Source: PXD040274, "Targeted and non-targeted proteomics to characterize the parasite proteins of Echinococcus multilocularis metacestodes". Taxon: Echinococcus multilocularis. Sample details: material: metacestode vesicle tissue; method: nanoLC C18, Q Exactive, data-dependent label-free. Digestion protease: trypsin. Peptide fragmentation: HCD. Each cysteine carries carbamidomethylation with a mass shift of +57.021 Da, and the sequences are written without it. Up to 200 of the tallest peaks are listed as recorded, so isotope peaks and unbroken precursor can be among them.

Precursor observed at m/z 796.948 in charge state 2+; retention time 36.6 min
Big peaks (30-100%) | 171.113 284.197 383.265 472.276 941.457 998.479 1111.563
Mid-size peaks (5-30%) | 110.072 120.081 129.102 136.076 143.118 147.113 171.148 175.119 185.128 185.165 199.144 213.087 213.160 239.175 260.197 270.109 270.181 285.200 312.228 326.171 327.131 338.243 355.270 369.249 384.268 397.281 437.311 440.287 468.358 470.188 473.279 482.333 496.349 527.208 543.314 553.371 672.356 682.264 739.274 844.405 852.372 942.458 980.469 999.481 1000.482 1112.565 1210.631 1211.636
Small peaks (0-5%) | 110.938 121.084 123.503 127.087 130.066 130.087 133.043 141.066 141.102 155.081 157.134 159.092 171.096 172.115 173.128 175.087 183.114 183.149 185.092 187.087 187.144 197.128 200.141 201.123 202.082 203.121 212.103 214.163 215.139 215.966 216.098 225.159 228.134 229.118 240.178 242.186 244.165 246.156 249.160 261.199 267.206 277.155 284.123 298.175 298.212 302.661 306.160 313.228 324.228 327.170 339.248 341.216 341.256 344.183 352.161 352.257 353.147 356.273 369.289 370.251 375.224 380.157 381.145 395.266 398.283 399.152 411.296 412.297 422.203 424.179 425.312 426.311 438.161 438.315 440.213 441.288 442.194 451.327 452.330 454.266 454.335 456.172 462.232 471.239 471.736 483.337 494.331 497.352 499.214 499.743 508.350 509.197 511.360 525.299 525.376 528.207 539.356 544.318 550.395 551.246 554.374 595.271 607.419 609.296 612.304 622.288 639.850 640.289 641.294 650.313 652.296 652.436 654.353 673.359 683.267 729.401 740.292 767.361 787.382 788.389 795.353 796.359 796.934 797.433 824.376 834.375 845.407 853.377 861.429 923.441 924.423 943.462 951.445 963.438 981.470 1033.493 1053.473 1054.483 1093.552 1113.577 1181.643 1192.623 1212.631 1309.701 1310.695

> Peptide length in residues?
It has 16 residues.

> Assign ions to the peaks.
[(147.113, "y1 +K"), (260.197, "y2 +L"), (375.224, "y3 +D"), (472.276, "y4 +P"), (543.314, "y5 +A"), (672.356, "y6 +E"), (787.382, "y7 +D"), (844.405, "y8 +G"), (941.457, "y9 +P"), (998.479, "y10 +G"), (499.743, "y10++"), (1111.563, "y11 +L"), (1210.631, "y12 +V"), (1309.701, "y13 +V"), (171.113, "b2 +VA"), (284.197, "b3 +L"), (383.265, "b4 +V"), (482.333, "b5 +V"), (652.436, "b7 +LG"), (129.102, "y1-H2O"), (130.087, "y1-NH3"), (242.186, "y2-H2O"), (454.266, "y4-H2O"), (525.299, "y5-H2O"), (923.441, "y9-H2O"), (924.423, "y9-NH3"), (980.469, "y10-H2O"), (1093.552, "y11-H2O"), (1192.623, "y12-H2O"), (143.118, "a2"), (355.270, "a4"), (454.335, "a5"), (127.087, "GP-CO internal"), (155.081, "GP internal"), (157.134, "AL-CO internal"), (171.148, "VV-CO internal"), (185.092, "PD-CO internal"), (185.128, "AL internal"), (185.165, "LV-CO internal"), (199.144, "VV internal"), (201.123, "DL-CO internal"), (212.103, "GPG internal"), (213.087, "PD internal"), (213.160, "LV internal"), (229.118, "DL internal"), (270.109, "PGD internal"), (270.181, "VLG internal"), (284.123, "APD internal"), (312.228, "LVV internal"), (326.171, "PDL internal"), (327.131, "GPGD internal"), (369.249, "VVLG internal"), (399.152, "PGDE internal"), (425.312, "LVVL internal"), (470.188, "PGDEA internal"), (172.115, "b2 isotope"), (214.163, "LV internal isotope"), (261.199, "y2 isotope"), (285.200, "b3 isotope"), (356.273, "a4 isotope"), (370.251, "VVLG internal isotope"), (384.268, "b4 isotope"), (473.279, "y4 isotope"), (483.337, "b5 isotope"), (544.318, "y5 isotope"), (673.359, "y6 isotope"), (788.389, "y7 isotope"), (845.407, "y8 isotope"), (942.458, "y9 isotope"), (943.462, "y9 2nd isotope"), (981.470, "y10-H2O isotope"), (999.481, "y10 isotope"), (1000.482, "y10 2nd isotope"), (1112.565, "y11 isotope"), (1113.577, "y11 2nd isotope"), (1211.636, "y12 isotope"), (1212.631, "y12 2nd isotope"), (1310.695, "y13 isotope")]

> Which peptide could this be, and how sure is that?
VALVVLGPGDEAPDLK
Reliability: confident

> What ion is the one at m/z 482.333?
For m/z 482.333, the assignment is b5: the first 5 residues (VALVV), charge 1+.

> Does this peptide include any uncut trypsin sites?
Count: 0.

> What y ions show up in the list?
y1, y2, y3, y4, y5, y6, y7, y8, y9, y10, y11, y12 and y13.